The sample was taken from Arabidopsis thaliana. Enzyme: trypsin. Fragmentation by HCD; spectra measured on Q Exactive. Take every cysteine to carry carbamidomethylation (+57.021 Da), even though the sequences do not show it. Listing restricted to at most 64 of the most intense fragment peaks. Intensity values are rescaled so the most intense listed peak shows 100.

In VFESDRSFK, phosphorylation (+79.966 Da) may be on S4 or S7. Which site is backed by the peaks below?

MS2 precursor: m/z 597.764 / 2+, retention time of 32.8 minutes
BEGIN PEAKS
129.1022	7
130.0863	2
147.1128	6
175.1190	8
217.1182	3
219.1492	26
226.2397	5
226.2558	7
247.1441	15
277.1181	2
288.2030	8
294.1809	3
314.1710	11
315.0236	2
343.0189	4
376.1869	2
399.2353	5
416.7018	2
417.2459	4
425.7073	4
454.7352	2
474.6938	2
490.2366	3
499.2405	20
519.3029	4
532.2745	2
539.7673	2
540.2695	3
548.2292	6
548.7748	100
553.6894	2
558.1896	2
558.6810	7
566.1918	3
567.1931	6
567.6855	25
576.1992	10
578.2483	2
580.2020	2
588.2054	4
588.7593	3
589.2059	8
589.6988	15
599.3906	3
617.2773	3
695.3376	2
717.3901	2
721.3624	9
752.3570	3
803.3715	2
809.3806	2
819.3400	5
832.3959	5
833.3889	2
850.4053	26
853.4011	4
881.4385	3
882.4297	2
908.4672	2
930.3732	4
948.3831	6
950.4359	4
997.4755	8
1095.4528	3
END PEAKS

Looking at b5+ at 578.2483 and y4+ at 617.2773, the match is with S7, not with S4. VFESDRS[Phospho]FK, with S7 as the site.

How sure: 98%
Ion assignments:
- p-H3PO4++, 548.7748
- a2+, 219.1492
- y7-H3PO4+, 850.4053
- y8-H3PO4++, 499.2405
- b2+, 247.1441
- y6-H3PO4+, 721.3624
- y8-H3PO4+, 997.4755
- y1-H2O+, 129.1022
- y8++, 548.2292
- y7+, 948.3831
- y1+, 147.1128
- y6+, 819.3400
- b8-H3PO4+, 950.4359
- y7-H3PO4++, 425.7073
- y7-H2O+, 930.3732
- y4-H3PO4+, 519.3029
- p-H2O++, 588.7593
- y2+, 294.1809
- y4+, 617.2773
- y8+, 1095.4528
- b7-H3PO4+, 803.3715
- y7++, 474.6938
- b3+, 376.1869
- int(FE), 277.1181
- y1-NH3+, 130.0863
- b5+, 578.2483